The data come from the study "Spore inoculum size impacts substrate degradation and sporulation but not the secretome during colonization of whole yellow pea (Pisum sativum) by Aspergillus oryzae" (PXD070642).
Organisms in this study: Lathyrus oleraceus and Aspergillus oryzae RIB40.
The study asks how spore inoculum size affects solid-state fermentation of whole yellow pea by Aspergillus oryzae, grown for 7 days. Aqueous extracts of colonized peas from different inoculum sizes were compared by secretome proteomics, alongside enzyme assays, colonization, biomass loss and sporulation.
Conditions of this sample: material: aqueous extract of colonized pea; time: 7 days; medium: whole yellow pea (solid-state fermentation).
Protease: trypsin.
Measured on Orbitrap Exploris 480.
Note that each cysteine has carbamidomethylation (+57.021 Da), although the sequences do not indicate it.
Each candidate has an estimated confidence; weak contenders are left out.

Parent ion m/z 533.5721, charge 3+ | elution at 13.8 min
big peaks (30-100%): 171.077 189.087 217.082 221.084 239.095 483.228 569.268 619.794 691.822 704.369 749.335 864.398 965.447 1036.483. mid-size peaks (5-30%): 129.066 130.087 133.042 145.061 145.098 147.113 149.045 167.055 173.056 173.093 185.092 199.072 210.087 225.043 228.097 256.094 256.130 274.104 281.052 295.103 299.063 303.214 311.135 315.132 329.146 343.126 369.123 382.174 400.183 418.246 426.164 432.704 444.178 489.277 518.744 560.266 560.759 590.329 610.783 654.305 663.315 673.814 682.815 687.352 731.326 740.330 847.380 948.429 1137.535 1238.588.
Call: TDGSTTATCNTADRK
Estimated confidence: 99%
Molecular formula: C60H103N21O28S; Mass error: -3.6 ppm; Share of listed intensity explained: 73%; Backbone bonds with an ion: 14 of 14; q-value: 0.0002; Species: Aspergillus oryzae; Measured neutral mass: 1597.694 Da; Residues whose order the peaks leave open: none
Annotation: y1 147.113, y2 303.214, y3 418.246, y4 489.277, y5 590.329, y6 704.369, y7 864.398, y7 2+ 432.704, y8 965.447, y8 2+ 483.228, y9 1036.483, y9 2+ 518.744, y10 1137.535, y10 2+ 569.268, y11 1238.588, y11 2+ 619.794, y12 2+ 663.315, y13 2+ 691.822, y14 2+ 749.335, b2 217.082, b3 274.104, y1-NH3 130.087, y6-NH3 687.352, y7-NH3 847.380, y8-NH3 948.429, y10-H2O 2+ 560.266, y10-NH3 2+ 560.759, y11-H2O 2+ 610.783, y12-H2O 2+ 654.305, y13-H2O 2+ 682.815, y14-H2O 2+ 740.330, b2-H2O 199.072, b3-H2O 256.094, b4-H2O 343.126, b5-H2O 444.178, a2 189.087, int. GS 145.061, int. TA-CO 145.098, int. DG 173.056, int. TA 173.093, Imm-C(cam) 133.042